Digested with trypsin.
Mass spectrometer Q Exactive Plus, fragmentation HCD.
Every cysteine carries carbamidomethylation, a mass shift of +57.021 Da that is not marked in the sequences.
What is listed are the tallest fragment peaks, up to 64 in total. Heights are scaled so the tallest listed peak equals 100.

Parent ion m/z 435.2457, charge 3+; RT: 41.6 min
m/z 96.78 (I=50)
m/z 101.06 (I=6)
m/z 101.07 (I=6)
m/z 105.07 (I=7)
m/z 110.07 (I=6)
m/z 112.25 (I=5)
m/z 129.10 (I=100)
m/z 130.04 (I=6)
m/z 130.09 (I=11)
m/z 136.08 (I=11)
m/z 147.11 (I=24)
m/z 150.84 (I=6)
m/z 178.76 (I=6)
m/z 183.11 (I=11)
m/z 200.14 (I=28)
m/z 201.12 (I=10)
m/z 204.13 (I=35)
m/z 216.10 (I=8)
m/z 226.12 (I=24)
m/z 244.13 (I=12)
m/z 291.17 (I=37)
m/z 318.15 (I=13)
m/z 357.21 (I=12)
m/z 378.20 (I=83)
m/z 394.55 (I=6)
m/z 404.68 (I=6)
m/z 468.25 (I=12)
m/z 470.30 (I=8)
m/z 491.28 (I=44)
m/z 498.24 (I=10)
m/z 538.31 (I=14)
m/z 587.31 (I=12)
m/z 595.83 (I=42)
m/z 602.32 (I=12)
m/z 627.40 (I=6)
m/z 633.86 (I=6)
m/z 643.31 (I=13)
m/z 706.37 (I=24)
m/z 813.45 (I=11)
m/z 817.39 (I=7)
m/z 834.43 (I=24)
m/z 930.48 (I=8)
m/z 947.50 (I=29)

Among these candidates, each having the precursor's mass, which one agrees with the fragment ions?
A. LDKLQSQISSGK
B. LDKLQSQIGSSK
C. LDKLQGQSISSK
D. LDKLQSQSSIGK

A, sequence LDKLQSQISSGK. The matched b and y ions number 13 for A, 11 for B, 8 for C and 11 for D.

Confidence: 0.99
Annotation:
| m/z | ion |
|---|---|
| 101.07 | imm Q |
| 129.10 | y1-H2O+ |
| 130.09 | y1-NH3+ |
| 147.11 | y1+ |
| 201.12 | a2+ |
| 204.13 | y2+ |
| 216.10 | internal QS |
| 244.13 | internal DK |
| 291.17 | y3+ |
| 357.21 | b3+ |
| 378.20 | y4+ |
| 470.30 | b4+ |
| 491.28 | y5+ |
| 538.31 | y10++ |
| 587.31 | y11-NH3++ |
| 595.83 | y11++ |
| 602.32 | y6-NH3+ |
| 706.37 | y7+ |
| 813.45 | b7+ |
| 817.39 | y8-NH3+ |
| 834.43 | y8+ |
| 930.48 | y9-NH3+ |
| 947.50 | y9+ |